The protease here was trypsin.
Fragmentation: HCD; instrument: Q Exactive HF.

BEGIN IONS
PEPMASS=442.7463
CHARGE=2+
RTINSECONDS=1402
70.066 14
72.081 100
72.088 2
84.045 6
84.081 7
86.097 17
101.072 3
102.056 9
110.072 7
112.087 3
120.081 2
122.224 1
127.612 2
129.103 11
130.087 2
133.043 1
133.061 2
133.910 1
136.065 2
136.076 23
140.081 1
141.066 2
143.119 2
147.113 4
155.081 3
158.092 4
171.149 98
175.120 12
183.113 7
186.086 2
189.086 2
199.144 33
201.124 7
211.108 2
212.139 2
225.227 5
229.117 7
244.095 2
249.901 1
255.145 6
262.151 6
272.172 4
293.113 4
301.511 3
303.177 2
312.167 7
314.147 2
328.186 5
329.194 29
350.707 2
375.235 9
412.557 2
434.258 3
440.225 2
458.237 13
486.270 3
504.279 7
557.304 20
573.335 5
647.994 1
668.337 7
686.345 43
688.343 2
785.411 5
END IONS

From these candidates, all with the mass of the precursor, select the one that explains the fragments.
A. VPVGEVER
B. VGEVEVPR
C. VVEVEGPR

Answer: C, VVEVEGPR. b and y ions that find a matching peak: 2 for A, 3 for B and 9 for C.

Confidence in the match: 99%
Interpreted peaks: 70.066 -> immonium P; 72.081 -> immonium V; 84.045 -> immonium E-18; 102.056 -> immonium E; 112.087 -> immonium R-17; 155.081 -> int GP; 158.092 -> y1-17; 171.149 -> a2; 175.120 -> y1; 199.144 -> b2; 201.124 -> int VE-28; 211.108 -> int VE-18; 229.117 -> int VE; 255.145 -> y2-17; 272.172 -> y2; 312.167 -> y3-17; 328.186 -> b3; 329.194 -> y3; 440.225 -> y4-18; 458.237 -> y4; 557.304 -> y5; 668.337 -> y6-18; 686.345 -> y6; 785.411 -> y7